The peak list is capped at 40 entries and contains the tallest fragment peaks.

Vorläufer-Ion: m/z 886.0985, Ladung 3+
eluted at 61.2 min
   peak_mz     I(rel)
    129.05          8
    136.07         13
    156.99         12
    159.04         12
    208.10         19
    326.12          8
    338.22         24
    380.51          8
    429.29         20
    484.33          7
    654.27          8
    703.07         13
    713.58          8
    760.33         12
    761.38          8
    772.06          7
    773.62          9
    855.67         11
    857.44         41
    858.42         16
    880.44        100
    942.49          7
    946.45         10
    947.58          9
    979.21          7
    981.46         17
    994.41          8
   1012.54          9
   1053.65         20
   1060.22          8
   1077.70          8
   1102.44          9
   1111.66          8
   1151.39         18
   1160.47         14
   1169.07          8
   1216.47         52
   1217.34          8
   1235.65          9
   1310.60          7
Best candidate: QPPLDYRQPPGGDYSQPPPLDYR
Confidence: probable, 90%
Formula: C120H174N32O37
Intensity explained: 64%
Bonds covered: 7 of 22
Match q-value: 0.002
Precursor neutral mass: 2655.274 Da
Ions assigned: 136.07 = immonium Y; 156.99 = y1-H2O; 208.10 = b2-H2O; 338.22 = y2; 429.29 = y7++; 654.27 = b12++; 760.33 = y6; 857.44 = y7; 858.42 = y7 13C; 880.44 = precursor-H2O+++; 981.46 = b8-NH3; 1053.65 = y18++; 1077.70 = b9-H2O; 1160.47 = b21++; 1216.47 = y21++; 1235.65 = y10

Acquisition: The sample comes from Mus musculus. Experimental condition: strain: Swiss; material: brain synaptic membrane fraction; time: postnatal day 15. Cleavage enzyme: trypsin. Mass spectrometer: Orbitrap Fusion. Fragmentation method: HCD. Low-resolution MS/MS; allow 0.5 m/z on fragment masses.